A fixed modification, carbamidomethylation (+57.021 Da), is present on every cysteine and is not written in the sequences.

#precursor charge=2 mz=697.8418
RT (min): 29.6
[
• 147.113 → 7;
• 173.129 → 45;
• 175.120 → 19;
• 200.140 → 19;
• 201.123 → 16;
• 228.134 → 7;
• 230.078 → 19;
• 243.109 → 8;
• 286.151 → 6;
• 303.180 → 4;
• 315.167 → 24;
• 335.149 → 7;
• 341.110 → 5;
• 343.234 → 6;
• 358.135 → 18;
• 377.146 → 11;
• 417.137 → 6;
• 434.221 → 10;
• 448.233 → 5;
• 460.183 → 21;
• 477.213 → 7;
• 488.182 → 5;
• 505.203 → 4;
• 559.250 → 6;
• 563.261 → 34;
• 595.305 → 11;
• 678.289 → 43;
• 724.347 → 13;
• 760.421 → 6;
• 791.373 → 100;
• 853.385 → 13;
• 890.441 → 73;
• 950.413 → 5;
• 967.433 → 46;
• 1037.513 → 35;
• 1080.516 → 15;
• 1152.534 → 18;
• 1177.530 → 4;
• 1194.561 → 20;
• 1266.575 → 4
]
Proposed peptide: SININEEFICR - 99%
Modifications: only the fixed ones
Elemental formula: C59H95N17O20S
Calculated monoisotopic mass: 1393.6660 Da
Precursor mass error: +2.2 ppm
Share of listed intensity explained: 34%
Backbone bonds with an ion: 9 of 10
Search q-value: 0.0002
Measured neutral mass: 1393.669 Da
Stretches of unproven order: S1-I2
Peaks accounted for:
mz,ion
175.120,y1 +R
335.149,y2 +C
448.233,y3 +I
595.305,y4 +F
724.347,y5 +E
853.385,y6 +E
967.433,y7 +N
1080.516,y8 +I
1194.561,y9 +N
201.123,b2 +SI
315.167,b3 +N
950.413,y7-NH3
1177.530,y9-NH3
173.129,a2
Likely also present: GANDFVLDEMQR (2+, m/z 697.82): b3 243.109, y2 303.180, b4 358.135, y3 434.221, b5 505.203, y4 563.261, y5 678.289, y6 791.373, y7 890.441, y8 1037.513, y9 1152.534, y10 1266.575

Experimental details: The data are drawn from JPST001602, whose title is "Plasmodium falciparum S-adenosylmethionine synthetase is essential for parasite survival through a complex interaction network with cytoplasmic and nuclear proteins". Sample details: organism: Plasmodium falciparum; strain: NF54; extract: streptavidin pull-down of biotinylated proteins; method: nanoLC-MS/MS Orbitrap Exploris 480 DDA positive mode. Protease: trypsin. Note that fragmentation was by HCD.